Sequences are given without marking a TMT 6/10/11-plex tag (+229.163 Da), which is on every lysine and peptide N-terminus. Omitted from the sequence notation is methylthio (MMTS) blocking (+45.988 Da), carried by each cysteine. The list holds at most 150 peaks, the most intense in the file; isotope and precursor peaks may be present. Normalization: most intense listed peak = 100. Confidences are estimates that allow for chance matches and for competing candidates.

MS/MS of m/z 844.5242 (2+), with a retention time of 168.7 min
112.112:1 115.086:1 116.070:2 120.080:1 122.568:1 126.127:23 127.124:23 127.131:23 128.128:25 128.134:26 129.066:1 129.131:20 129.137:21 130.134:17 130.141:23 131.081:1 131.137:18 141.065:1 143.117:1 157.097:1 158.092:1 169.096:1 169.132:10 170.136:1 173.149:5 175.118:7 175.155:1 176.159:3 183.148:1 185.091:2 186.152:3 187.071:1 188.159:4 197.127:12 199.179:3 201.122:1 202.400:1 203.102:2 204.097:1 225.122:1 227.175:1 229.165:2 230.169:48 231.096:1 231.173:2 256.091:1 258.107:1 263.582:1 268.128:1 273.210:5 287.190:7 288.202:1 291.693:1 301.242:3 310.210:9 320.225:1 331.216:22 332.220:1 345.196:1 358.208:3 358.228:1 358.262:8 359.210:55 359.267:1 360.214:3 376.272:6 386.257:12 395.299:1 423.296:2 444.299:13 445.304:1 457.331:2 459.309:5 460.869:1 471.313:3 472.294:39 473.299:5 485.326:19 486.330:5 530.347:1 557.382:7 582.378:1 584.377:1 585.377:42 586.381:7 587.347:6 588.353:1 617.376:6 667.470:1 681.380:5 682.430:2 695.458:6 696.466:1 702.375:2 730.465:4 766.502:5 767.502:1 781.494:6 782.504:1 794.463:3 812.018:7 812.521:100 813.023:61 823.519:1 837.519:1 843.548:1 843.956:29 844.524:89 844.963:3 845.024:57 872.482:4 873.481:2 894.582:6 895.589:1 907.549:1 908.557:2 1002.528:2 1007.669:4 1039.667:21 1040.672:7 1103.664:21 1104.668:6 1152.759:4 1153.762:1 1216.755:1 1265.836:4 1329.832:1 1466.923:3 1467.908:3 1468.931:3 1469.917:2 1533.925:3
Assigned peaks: 126.127 -> reporter | 127.124 -> reporter | 127.131 -> reporter | 128.128 -> reporter | 128.134 -> reporter | 129.131 -> reporter | 129.137 -> reporter | 130.134 -> reporter | 130.141 -> reporter | 131.137 -> reporter | 230.169 -> tag ion | 231.173 -> tag ion iso1 | 310.210 -> int. LPV | 331.216 -> a_1 | 332.220 -> a_1 iso1 | 358.262 -> y_1-H2O | 359.210 -> b_1 | 359.267 -> y_1-H2O iso1 | 360.214 -> b_1 iso1 | 376.272 -> y_1 | 423.296 -> int. LLPV | 444.299 -> a_2 | 445.304 -> a_2 iso1 | 459.309 -> y_2-CH4SO | 472.294 -> b_2 | 473.299 -> b_2 iso1 | 530.347 -> y_3-CH4SO | 557.382 -> a_3 | 585.377 -> b_3 | 586.381 -> b_3 iso1 | 617.376 -> y_4-CH4SO | 681.380 -> y_4 | 682.430 -> b_4 | 730.465 -> y_5-CH4SO | 781.494 -> b_5 | 782.504 -> b_5 iso1 | 794.463 -> y_5 | 812.521 -> precursor-CH4SO++ | 813.023 -> precursor-CH4SO++ iso1 | 843.548 -> y_6-CH4SO | 844.524 -> precursor++ | 845.024 -> precursor++ iso1 | 894.582 -> b_6 | 895.589 -> b_6 iso1 | 907.549 -> y_6 | 1007.669 -> b_7 | 1039.667 -> y_8-CH4SO | 1040.672 -> y_8-CH4SO iso1 | 1103.664 -> y_8 | 1104.668 -> y_8 iso1 | 1216.755 -> y_9 | 1265.836 -> y_10-CH4SO | 1329.832 -> y_10
Call: ELLPVLISAM[+15.9949]K, 0.99
Modified residues: oxidation on M10
Monoisotopic mass: 1687.0360 Da
Share of listed intensity explained: 79%
Bonds covered: 8 of 10
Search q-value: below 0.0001
Precursor neutral mass: 1687.034 Da
Another precursor seems to contribute: GVVPLAGTDGETTTQGLDGLLER, 3+, precursor 843.45. Ions: 175.118 -> y_1 | 386.257 -> b_2 | 485.326 -> b_3 | 582.378 -> b_4 | 587.347 -> y_5 | 695.458 -> b_5 | 702.375 -> y_6 | 766.502 -> b_6 | 823.519 -> b_7 | 872.482 -> y_8

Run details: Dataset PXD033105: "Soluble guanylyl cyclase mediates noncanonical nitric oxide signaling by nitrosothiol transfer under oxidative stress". The study's record names Mus musculus and Rattus norvegicus. enzyme=trypsin. Mass spectrometer: Q Exactive HF.